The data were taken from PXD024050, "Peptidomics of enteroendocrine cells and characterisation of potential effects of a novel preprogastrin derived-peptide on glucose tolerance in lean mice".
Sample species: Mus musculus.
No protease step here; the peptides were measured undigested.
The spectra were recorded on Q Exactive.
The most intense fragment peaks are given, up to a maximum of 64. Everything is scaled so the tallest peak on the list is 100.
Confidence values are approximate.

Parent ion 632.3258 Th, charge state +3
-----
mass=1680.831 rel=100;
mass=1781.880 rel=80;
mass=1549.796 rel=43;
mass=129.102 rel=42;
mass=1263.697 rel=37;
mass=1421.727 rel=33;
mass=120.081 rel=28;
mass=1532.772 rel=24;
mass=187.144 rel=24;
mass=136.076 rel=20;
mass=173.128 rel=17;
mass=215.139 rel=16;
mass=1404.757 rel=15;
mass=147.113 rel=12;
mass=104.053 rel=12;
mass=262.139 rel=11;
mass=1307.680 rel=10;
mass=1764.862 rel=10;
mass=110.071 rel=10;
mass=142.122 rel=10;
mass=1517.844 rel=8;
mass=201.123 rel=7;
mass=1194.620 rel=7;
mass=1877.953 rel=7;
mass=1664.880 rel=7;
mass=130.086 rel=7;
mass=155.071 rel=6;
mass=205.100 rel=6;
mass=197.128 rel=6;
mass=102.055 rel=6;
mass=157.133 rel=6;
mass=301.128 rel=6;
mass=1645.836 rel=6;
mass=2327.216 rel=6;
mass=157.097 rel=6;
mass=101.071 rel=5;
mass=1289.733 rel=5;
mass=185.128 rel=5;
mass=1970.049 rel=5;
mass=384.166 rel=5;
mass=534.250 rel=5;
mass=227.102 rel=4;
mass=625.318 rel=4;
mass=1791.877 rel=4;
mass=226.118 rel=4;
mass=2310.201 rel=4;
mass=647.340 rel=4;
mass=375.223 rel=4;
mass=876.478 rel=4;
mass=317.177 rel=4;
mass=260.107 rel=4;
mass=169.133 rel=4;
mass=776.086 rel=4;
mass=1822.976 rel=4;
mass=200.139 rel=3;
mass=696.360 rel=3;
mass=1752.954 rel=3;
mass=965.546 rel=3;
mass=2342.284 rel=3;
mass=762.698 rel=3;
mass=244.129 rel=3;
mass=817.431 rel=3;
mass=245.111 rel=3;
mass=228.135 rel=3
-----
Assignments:
m/z 101.071: Q immonium
m/z 104.053: M immonium
m/z 129.102: y1-H2O
m/z 130.086: y1-NH3
m/z 136.076: Y immonium
m/z 147.113: y1
m/z 157.133: int LA-CO
m/z 185.128: int LA
m/z 187.144: a2
m/z 197.128: b2-H2O
m/z 200.139: int NL-CO
m/z 215.139: b2
m/z 228.135: int NL
m/z 244.129: y2-H2O
m/z 245.111: y2-NH3
m/z 260.107: int MQ
m/z 262.139: y2
m/z 375.223: y3
m/z 625.318: y5
m/z 696.360: y6
m/z 965.546: y8
m/z 1194.620: y10
m/z 1307.680: y11
m/z 1421.727: y12
m/z 1532.772: y13-NH3
m/z 1549.796: y13
m/z 1680.831: y14
m/z 1764.862: y15-NH3
m/z 1781.880: y15
Rank 1: ITMQNLNDRLASYLDK
Certainty: 99%
Calculated monoisotopic mass: 1893.9618 Da
Mass error: -3.3 ppm
Explained intensity: 66%
Cleavages seen: 12 of 15
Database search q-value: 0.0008
Neutral mass: 1893.956 Da
Order not fixed by the main ion series: N7-D8, R9-L10, S12-Y13